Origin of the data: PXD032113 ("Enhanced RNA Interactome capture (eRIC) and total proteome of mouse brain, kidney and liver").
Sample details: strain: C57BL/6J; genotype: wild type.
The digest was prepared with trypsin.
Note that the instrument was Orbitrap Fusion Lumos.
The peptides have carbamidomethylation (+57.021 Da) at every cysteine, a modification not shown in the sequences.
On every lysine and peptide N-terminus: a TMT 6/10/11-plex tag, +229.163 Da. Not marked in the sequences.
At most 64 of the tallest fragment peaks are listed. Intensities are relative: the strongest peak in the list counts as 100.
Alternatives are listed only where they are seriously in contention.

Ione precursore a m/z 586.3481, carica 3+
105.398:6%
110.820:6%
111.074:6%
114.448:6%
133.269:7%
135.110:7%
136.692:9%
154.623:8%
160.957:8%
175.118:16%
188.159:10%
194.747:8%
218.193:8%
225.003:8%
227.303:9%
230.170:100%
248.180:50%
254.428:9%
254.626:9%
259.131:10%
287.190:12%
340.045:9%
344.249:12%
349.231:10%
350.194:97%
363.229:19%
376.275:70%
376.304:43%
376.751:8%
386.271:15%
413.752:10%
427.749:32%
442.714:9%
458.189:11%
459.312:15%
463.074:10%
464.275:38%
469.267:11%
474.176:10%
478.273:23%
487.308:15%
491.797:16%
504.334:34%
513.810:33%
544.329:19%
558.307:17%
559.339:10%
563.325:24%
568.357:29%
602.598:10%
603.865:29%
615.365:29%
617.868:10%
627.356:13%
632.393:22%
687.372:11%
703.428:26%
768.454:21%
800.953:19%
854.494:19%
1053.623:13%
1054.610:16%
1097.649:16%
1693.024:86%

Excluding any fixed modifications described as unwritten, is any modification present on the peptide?
None to report.

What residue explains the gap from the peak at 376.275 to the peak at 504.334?
The residue matching the gap of 128.059 is glutamine (Q), residue mass 128.059.

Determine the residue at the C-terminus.
Residue: lysine (K).

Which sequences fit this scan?
RLPEETVAQQK
ID confidence: confident

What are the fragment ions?
- 230.17: tag ion
- 363.23: b4²⁺
- 376.28: y1
- 386.27: b1
- 427.75: b5²⁺
- 469.27: b6-H2O²⁺
- 478.27: b6²⁺
- 487.31: y2-NH3
- 504.33: y2
- 563.33: b8²⁺
- 615.37: y3-NH3
- 627.36: b9²⁺
- 632.39: y3
- 703.43: y4
- 854.49: b5
- 1054.61: b7

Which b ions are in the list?
b1, b4, b5, b6, b7, b8 and b9.